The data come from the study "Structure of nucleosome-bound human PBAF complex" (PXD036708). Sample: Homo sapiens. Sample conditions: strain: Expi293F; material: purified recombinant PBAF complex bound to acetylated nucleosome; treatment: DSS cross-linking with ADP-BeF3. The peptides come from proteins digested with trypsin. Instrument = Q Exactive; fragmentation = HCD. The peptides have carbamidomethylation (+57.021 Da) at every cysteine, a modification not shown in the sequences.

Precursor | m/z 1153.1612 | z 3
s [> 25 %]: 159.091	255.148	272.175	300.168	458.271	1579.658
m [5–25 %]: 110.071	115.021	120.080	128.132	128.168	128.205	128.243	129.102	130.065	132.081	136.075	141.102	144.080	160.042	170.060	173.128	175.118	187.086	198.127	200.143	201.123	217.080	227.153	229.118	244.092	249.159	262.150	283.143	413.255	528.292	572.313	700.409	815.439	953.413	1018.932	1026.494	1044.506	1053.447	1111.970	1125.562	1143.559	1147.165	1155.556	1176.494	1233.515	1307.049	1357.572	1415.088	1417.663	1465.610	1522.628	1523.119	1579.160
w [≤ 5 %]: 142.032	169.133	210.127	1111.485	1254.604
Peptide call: WILDTDTFNEWMN(-17.03)EEDYEVNDDKNPVSR
How sure: moderate
Other contenders: none found
Fragment ions:
- 272.18: a2
- 159.09: imm W
- 300.17: b2
- 1579.66: y26++
- 458.27: y4
- 136.08: imm Y
- 175.12: y1
- 1147.17: parent-H2O+++
- 1523.12: y25++
- 1053.45: y26+++
- 120.08: imm F
- 700.41: y6
- 572.31: y5
- 262.15: y2
- 1233.52: y20++
- 1111.97: y18++
- 1357.57: y22++
- 201.12: LD-CO internal
- 1465.61: y24++
- 413.26: b3
- 1415.09: y23++
- 1026.49: y9-H2O
- 217.08: DT internal
- 815.44: y7
- 1044.51: y9
- 1018.93: y17++
- 244.09: NE internal
- 1125.56: y10-H2O
- 1307.05: y21++
- 1417.66: y12-H2O
- 1176.49: y19++
- 1143.56: y10
- 229.12: LD internal
- 953.41: y16++
- 1254.60: y11-H2O